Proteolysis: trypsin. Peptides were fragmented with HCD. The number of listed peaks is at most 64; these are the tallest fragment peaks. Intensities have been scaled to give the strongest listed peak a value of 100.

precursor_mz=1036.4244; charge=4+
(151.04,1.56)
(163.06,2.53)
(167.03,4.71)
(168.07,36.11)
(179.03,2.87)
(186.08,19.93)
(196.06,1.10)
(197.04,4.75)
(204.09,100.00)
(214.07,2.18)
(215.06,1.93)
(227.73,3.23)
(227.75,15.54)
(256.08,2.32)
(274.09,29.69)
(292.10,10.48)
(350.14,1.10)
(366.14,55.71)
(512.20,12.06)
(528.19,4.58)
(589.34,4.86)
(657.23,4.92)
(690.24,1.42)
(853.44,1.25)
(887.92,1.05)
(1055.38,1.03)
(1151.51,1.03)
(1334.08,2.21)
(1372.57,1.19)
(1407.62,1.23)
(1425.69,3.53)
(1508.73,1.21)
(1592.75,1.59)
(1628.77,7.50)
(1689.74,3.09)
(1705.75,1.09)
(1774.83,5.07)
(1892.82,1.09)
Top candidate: no peptide assigned
Observed mass: 4141.668 Da